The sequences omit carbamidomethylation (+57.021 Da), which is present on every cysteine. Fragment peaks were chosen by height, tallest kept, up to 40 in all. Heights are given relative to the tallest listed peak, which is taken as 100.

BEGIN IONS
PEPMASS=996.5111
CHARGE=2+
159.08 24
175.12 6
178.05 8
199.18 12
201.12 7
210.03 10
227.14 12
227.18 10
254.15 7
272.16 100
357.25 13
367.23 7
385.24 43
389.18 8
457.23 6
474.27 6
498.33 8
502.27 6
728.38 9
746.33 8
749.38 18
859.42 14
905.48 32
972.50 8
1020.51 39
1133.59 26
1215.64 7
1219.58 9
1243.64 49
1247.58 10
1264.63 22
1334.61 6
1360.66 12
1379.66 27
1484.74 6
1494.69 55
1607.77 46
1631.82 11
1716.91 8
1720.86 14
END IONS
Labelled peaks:
y8	749.38
y9	905.48
y10	1020.51
y11	1133.59
y12	1264.63
y13	1379.66
y14	1494.69
y15	1607.77
y16	1720.86
b2	159.08
b3	272.16
b4	385.24
b5	498.33
b7	728.38
b8	859.42
b11	1243.64
b14	1484.74
b15	1631.82
b3-H2O	254.15
b4-H2O	367.23
a4	357.25
a11	1215.64
int(II-CO)	199.18
int(IS)	201.12
int(II)	227.18
int(PGSF)	389.18
int(ILDD)	457.23
int(PGSFI)	502.27
Best match: SAIILDDMIDRPGSFISAA
Est. probability: 99%
PTMs: none | Molecular formula: C87H142N22O29S | Backbone bonds with an ion: 12 of 18 | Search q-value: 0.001 | Protein's organism: Saccharomyces cerevisiae | Observed mass: 1991.008 Da | Peptide ends: one end was not made by the enzyme | Order not fixed by the main ion series: S1-A2, P12-S14, I16-A19

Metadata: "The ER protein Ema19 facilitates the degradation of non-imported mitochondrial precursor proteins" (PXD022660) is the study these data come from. Species in the dataset: Chlamydomonas reinhardtii and Saccharomyces cerevisiae. Sample details: material: cell lysate; medium: full medium with 2% glucose; extract: GFP-Trap co-immunoprecipitation, on-bead tryptic digest. Proteolysis was carried out with trypsin. The measurements were made on Q Exactive HF. Processing: isotope clusters collapsed and converted to charge 1; other peaks left as measured.